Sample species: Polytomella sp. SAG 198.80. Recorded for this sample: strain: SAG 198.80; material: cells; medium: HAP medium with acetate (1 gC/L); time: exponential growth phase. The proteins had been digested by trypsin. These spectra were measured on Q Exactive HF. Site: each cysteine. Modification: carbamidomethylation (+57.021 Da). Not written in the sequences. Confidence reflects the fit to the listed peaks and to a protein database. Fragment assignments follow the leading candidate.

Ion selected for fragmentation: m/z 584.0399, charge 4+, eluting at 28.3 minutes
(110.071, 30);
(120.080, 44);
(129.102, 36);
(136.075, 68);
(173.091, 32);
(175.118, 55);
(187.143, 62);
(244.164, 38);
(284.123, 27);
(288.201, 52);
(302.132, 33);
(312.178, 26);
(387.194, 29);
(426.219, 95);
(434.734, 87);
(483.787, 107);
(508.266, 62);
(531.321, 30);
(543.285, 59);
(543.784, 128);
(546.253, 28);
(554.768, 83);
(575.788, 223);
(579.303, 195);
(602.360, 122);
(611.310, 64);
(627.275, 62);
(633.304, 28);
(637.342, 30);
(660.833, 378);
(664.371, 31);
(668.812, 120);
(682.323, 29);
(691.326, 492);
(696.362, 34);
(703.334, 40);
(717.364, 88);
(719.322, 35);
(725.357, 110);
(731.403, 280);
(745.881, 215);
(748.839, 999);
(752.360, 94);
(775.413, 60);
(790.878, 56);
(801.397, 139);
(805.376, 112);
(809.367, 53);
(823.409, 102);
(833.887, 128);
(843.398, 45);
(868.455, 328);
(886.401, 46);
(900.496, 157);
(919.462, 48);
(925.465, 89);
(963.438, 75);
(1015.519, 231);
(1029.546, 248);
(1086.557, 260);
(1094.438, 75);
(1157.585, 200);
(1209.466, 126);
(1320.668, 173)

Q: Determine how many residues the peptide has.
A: Residues: 21.

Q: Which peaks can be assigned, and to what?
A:
110.07: Imm-H
120.08: Imm-F
136.08: Imm-Y
173.09: a2
175.12: y1
284.12: b3-H2O
302.13: b3
426.22: y7-NH3^2+
434.73: y7^2+
508.27: y8^2+
531.32: y4
543.78: y9^2+
579.30: y10^2+
602.36: y5
660.83: y11^2+
717.36: y12^2+
731.40: y6
745.88: y13^2+
801.40: y14-NH3^2+
868.46: y7
1015.52: y8
1086.56: y9
1157.59: y10
1320.67: y11

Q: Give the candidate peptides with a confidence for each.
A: AETIDGQQGLYAAFHEAKVER 99%

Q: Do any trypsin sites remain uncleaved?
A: 1 (after K18).

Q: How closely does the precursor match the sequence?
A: Theoretical m/z 584.0435; mass error -6.1 ppm.

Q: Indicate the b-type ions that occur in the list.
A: b3.